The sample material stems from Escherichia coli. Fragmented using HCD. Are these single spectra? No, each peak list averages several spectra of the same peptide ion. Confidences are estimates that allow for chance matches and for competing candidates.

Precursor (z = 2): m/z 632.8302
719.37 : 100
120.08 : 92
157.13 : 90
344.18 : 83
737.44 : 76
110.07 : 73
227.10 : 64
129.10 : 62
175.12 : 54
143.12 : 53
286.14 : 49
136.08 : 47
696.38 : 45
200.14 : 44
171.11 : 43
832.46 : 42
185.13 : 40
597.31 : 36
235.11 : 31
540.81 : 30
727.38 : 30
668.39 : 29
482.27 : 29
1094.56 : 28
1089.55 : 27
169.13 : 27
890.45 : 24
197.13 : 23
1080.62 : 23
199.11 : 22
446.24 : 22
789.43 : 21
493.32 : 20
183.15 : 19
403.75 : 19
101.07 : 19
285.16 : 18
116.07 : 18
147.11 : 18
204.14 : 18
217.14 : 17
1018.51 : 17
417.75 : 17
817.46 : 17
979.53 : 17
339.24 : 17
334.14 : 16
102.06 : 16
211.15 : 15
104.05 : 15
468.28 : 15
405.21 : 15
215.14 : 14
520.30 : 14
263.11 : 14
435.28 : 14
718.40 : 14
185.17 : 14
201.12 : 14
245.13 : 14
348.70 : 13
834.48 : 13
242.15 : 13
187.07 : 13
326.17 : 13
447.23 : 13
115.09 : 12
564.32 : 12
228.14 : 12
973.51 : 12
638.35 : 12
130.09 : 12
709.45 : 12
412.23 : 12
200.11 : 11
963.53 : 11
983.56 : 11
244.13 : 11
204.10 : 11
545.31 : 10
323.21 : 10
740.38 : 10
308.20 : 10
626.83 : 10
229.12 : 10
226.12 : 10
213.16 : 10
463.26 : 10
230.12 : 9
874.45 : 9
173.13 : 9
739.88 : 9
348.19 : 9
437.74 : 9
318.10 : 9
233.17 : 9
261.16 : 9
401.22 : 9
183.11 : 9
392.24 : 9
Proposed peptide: VADFLSSVGVDR
Certainty: secure
Theoretical neutral mass: 1263.6459 Da
Bond coverage: 7 of 11
Source protein: Ribose-phosphate pyrophosphokinase (prs, P0A717)
Position in protein: 113-124
Taxon: Escherichia coli
Annotated peaks: {"120.08": "imm(F)", "143.12": "a_2", "171.11": "b_2", "175.12": "y_1", "226.12": "int SVG-H2O", "244.13": "int SVG", "286.14": "b_3", "334.14": "int ADF", "348.19": "int FLS", "446.24": "y_4", "447.23": "int ADFL", "545.31": "y_5", "719.37": "y_7", "832.46": "y_8", "979.53": "y_9", "1094.56": "y_10"}